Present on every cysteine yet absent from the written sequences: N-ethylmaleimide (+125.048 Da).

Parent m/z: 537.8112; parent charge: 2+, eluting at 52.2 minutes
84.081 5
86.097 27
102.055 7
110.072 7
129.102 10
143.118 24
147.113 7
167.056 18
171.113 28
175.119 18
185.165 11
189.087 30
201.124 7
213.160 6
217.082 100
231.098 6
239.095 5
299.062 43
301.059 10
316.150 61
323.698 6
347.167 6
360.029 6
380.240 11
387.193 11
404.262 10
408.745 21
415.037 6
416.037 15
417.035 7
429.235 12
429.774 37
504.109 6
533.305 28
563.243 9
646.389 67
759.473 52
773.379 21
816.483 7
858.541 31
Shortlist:
- SEVILETKR: 0.99
Mods: none
Theoretical neutral mass: 1073.6081 Da
Share of listed intensity explained: 66%
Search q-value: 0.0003
Source protein: Nuclear pore complex protein Nup214 (Nup214, Q9W1X4)
Observed mass: 1073.608 Da
Fragment matches: 175.119 (y1) | 404.262 (y3) | 533.305 (y4) | 646.389 (y5) | 323.698 (y5^2+) | 759.473 (y6) | 380.240 (y6^2+) | 858.541 (y7) | 429.774 (y7^2+) | 217.082 (b2) | 316.150 (b3) | 429.235 (b4) | 189.087 (a2) | 185.165 (internal VI-28) | 213.160 (internal VI) | 231.098 (internal ET) | 84.081 (K-17 immonium) | 86.097 (L/I immonium) | 102.055 (E immonium)

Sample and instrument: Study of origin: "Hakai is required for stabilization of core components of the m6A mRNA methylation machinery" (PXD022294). The sample was taken from Drosophila melanogaster. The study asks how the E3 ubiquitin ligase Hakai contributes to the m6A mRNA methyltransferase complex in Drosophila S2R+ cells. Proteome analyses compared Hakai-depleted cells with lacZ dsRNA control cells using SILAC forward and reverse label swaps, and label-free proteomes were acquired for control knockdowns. Experimental condition: strain: S2R+; material: cells; genotype: control knockdown (lacZ dsRNA). The proteins had been digested by trypsin. For these measurements the instrument was Q Exactive Plus and fragmentation was done by HCD.